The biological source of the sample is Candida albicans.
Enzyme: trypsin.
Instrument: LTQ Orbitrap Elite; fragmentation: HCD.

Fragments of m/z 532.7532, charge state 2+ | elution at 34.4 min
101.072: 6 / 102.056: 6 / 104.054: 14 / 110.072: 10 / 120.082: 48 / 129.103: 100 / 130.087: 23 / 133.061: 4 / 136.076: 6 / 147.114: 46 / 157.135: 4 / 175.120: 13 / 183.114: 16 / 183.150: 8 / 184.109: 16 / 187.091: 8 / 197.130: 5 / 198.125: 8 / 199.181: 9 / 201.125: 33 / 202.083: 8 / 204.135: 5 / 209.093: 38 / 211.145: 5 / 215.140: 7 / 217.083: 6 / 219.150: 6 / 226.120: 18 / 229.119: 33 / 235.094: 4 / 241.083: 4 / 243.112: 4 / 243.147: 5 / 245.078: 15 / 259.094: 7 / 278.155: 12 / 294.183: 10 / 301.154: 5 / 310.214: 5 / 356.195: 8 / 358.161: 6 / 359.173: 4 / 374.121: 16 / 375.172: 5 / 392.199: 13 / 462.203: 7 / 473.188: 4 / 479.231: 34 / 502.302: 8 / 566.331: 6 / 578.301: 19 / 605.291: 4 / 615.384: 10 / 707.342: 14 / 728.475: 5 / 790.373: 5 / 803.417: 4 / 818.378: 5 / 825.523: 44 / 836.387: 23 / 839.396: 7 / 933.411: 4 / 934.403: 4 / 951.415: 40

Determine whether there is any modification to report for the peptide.
The answer is no.

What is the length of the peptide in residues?
The peptide is 9 residues long.

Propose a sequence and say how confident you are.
{"IDEEVSNMK": "99%"}

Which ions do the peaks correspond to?
m/z 147.114: y1 +K
m/z 278.155: y2 +M
m/z 392.199: y3 +N
m/z 479.231: y4 +S
m/z 578.301: y5 +V
m/z 707.342: y6 +E
m/z 836.387: y7 +E
m/z 951.415: y8 +D
m/z 229.119: b2 +ID
m/z 358.161: b3 +E
m/z 129.103: y1-18
m/z 130.087: y1-17
m/z 375.172: y3-17
m/z 462.203: y4-17
m/z 818.378: y7-18
m/z 933.411: y8-18
m/z 201.125: a2
m/z 301.154: int. VSN
m/z 374.121: int. DEE
m/z 473.188: int. DEEV
m/z 102.056: imm E
m/z 104.054: imm M

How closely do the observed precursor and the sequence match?
m/z calculated: 532.7501. Resulting error: +5.9 ppm.

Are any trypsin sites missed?
None present.

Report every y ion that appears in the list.
y1, y2, y3, y4, y5, y6, y7 and y8.

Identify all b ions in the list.
b2 and b3.